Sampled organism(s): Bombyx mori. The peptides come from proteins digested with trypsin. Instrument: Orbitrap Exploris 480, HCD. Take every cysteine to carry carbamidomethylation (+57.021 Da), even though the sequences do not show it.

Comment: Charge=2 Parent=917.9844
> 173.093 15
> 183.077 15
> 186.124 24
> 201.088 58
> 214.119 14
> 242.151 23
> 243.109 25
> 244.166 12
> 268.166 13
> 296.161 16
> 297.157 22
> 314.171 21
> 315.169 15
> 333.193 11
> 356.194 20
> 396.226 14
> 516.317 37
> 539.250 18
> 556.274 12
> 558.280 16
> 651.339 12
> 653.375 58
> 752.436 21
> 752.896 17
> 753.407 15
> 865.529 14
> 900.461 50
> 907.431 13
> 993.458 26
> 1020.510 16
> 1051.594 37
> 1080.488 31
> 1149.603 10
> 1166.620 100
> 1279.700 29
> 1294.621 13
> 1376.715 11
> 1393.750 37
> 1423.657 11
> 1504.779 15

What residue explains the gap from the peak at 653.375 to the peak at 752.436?
The gap is 99.061, which matches valine (V), residue mass 99.068.

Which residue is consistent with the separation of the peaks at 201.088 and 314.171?
A difference of 113.083 is observed; it matches leucine or isoleucine (L/I), residue mass 113.084.

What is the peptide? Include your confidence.
EAIQNLN[Deamidated]GELVHGQAIK
Posterior probability: 99%

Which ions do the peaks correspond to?
y5 = 516.317, y6 = 653.375, y7 = 752.436, y8 = 865.529, y10 = 1051.594, y11 = 1166.620, y12 = 1279.700, y13 = 1393.750, b2 = 201.088, b3 = 314.171, b5 = 556.274, y11-NH3 = 1149.603, y13-NH3 = 1376.715, y14-NH3 = 1504.779, y14-NH3^2 = 752.896, b2-H2O = 183.077, b3-H2O = 296.161, b5-NH3 = 539.250, a2 = 173.093, internal IQ = 242.151, internal QN = 243.109, internal IQN = 356.194

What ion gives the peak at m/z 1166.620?
m/z 1166.620 is assigned as y11, that is, the last 11 residues (NGELVHGQAIK), charge 1+.